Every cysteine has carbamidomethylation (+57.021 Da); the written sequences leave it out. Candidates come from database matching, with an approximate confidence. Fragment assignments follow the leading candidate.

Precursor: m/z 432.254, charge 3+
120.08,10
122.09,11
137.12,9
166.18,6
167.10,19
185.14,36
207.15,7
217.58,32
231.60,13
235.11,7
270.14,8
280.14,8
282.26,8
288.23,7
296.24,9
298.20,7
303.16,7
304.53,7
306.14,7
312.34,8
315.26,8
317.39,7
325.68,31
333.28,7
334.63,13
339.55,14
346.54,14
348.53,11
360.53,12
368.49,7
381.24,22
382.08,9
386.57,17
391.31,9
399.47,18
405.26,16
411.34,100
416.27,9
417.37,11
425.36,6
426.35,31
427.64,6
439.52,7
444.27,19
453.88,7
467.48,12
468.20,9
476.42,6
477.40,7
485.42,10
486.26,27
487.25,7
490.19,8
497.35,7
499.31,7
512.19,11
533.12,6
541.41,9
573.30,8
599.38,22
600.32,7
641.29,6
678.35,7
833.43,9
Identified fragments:
185.14  y1
426.35  prec-H2O+++
486.26  y4
599.38  y5
381.24  y3-H2O
444.27  b3-H2O
167.10  y1-H2O or b2++
399.47  y3
405.26  b6++
231.60  b3++
417.37  y7++
541.41  b4-H2O
468.20  y4-H2O
833.43  y7
315.26  b2-H2O
298.20  y2
600.32  y5 M+1
333.28  b2
499.31  b8++
487.25  y4 M+1
678.35  b5-H2O
Best candidate: R(+10)R(+10)EPHISTLR(+10) (very strong)
PTMs: a heavy SILAC label on R1, a heavy SILAC label on R2 and a heavy SILAC label on R10; Molecular formula: C35[13C]18H93N9[15N]12O15; Bond coverage: 7 of 9; Protein: Prolyl 3-hydroxylase OGFOD1 (OGFOD1, Q8N543); Organism: Homo sapiens; Observed mass: 1293.740 Da; Residues the ladder does not order: P4-H5

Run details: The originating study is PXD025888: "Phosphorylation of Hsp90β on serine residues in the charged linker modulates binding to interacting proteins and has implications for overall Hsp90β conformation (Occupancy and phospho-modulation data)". The sample comes from Homo sapiens. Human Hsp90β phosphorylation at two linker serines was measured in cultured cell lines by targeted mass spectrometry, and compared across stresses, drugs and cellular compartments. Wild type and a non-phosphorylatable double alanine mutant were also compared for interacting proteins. MS instrument: Orbitrap Fusion. Low-resolution MS/MS; allow 0.5 m/z on fragment masses.